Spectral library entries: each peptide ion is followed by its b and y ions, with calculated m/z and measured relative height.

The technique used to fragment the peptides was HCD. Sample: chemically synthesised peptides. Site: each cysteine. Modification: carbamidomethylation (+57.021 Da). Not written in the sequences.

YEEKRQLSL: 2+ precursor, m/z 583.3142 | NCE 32
132.10=107 y1+
219.13=301 y2+
293.11=613 b2+
372.74=61 y6++
417.71=110 b6++
422.16=87 b3+
437.26=382 y7++
474.25=272 b7++
501.78=323 y8++
517.77=225 b8++
616.38=298 y5+
706.35=74 b5+
744.47=472 y6+
834.41=100 b6+
873.52=1000 y7+
947.49=130 b7+
1002.56=372 y8+
1034.53=29 b8+

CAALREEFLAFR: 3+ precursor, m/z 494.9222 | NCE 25
175.12=22 y1+
197.12=4 y3++
232.08=118 b2+
253.66=19 y4++
286.65=8 b5++
303.11=64 b3+
322.19=33 y2+
327.19=10 y5++
351.17=7 b6++
393.22=177 y3+
415.69=59 b7++
416.20=19 b4+
506.31=112 y4+
534.29=73 y8++
545.77=10 b9++
572.30=3 b5+
581.29=4 b10++
590.83=200 y9++
626.35=1000 y10++
653.38=67 y5+
661.86=321 y11++
701.34=5 b6+
782.42=8 y6+
830.38=34 b7+
911.46=8 y7+
977.45=28 b8+
1090.54=2 b9+
1161.57=1 b10+

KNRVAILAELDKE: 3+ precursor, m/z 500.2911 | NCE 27
148.06=469 y1+
252.64=17 y4++
276.16=362 y2+
285.18=136 b5++
317.16=25 y5++
341.72=828 b6++
352.68=94 y6++
391.18=308 y3+
398.26=881 b7++
409.22=185 y7++
433.78=420 b8++
465.76=27 y8++
498.30=528 b9++
498.31=528 b4+
504.27=446 y4+
554.85=217 b10++
569.35=185 b5+
612.36=716 b11++
628.86=21 y11++
633.31=561 y5+
676.41=231 b12++
682.44=514 b6+
685.89=293 y12++
704.35=1000 y6+
795.52=168 b7+
817.43=322 y7+
866.56=67 b8+
930.51=30 y8+
995.60=55 b9+
1223.71=26 b11+

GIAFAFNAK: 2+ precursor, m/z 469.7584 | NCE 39
147.11=208 y1+
171.11=1000 b2+
218.15=388 y2+
242.15=197 b3+
332.19=516 y3+
479.26=378 y4+
550.30=516 y5+
697.37=204 y6+
768.40=172 y7+

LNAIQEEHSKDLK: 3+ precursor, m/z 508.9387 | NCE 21
147.11=11 y1+
228.13=266 b2+
260.20=200 y2+
299.17=110 b3+
412.26=15 b4+
428.73=11 y7++
493.25=34 y8++
557.28=329 y9++
590.35=8 y5+
613.82=237 y10++
633.31=259 b11++
649.34=1000 y11++
706.36=496 y12++

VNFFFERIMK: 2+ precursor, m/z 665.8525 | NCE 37
147.11=229 y1+
214.12=1000 b2+
278.15=138 y2+
361.19=133 b3+
391.24=48 y3+
412.23=32 y6++
485.76=28 y7++
547.34=159 y4+
559.30=48 y8++
676.38=187 y5+
823.45=749 y6+
940.47=84 b7+
970.52=715 y7+
1117.59=512 y8+
1231.63=127 y9+

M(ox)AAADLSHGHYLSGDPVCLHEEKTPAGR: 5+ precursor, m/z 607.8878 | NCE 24
200.62=153 y4++
219.08=227 b2+
251.14=69 y5++
290.12=99 b3+
303.18=32 y3+
361.15=28 b4+
379.71=43 y7++
390.84=21 b11+++
400.23=263 y4+
428.53=61 b12+++
433.22=39 y11+++
444.23=21 y8++
457.54=33 b13+++
476.18=36 b5+
476.55=20 b14+++
498.59=1000 y13+++
501.28=51 y5+
504.22=92 b10++
512.76=68 y9++
514.89=324 b15+++
536.93=52 y14+++
547.24=52 b16+++
555.94=33 y15+++
569.30=79 y10++
580.27=17 b17+++
584.95=82 y16+++
585.75=128 b11++
622.64=44 y17+++
642.30=66 b12++
649.32=672 y11++
685.81=27 b13++
698.85=129 y12++
741.69=24 y20+++
747.38=495 y13++
760.01=20 b21+++
771.84=671 b15++
787.38=35 y21+++
804.89=40 y14++
820.36=68 b16++
833.40=107 y15++
845.72=76 b23+++
869.90=34 b17++
876.92=254 y16++
879.40=35 b24+++
892.43=27 y24+++
933.46=24 y17++

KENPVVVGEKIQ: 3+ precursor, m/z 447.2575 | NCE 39
147.08=297 y1+
258.14=141 b2+
260.16=157 y2+
284.66=22 b5++
372.19=1000 b3+
388.26=256 y3+
469.24=556 b4+
517.30=60 y4+
568.31=397 b5+
574.32=376 y5+
667.38=219 b6+
673.39=166 y6+
772.46=61 y7+

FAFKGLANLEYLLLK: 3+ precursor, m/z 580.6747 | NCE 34
147.11=506 y1+
219.11=416 b2+
260.20=553 y2+
366.18=59 b3+
373.28=428 y3+
486.36=317 y4+
551.30=79 b5+
649.43=1000 y5+
664.38=196 b6+
687.92=117 y12++
735.42=372 b7+
761.46=264 y13++
778.47=851 y6+
796.97=92 y14++
849.46=497 b8+
891.55=280 y7+
962.55=72 b9+
1005.60=112 y8+
1246.74=170 y11+

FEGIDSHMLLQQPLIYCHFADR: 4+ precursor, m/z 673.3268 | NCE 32
175.12=423 y1+
181.10=67 y3++
277.12=762 b2+
290.15=48 y2+
323.16=64 y5++
334.14=207 b3+
361.18=122 y3+
393.67=51 b7++
403.17=110 y6++
431.21=120 y10+++
447.22=45 b4+
459.19=69 b8++
484.71=253 y7++
508.25=226 y4+
515.74=63 b9++
541.25=205 y8++
597.79=103 y9++
645.31=366 y5+
646.32=1000 y10++
681.34=48 y16+++
700.34=59 b12++
710.35=99 y17+++
748.69=67 y18+++
786.39=55 y19+++
968.40=478 y7+
1081.49=265 y8+
1143.55=87 b10+
1271.61=52 b11+
1291.63=305 y10+
1419.68=45 y11+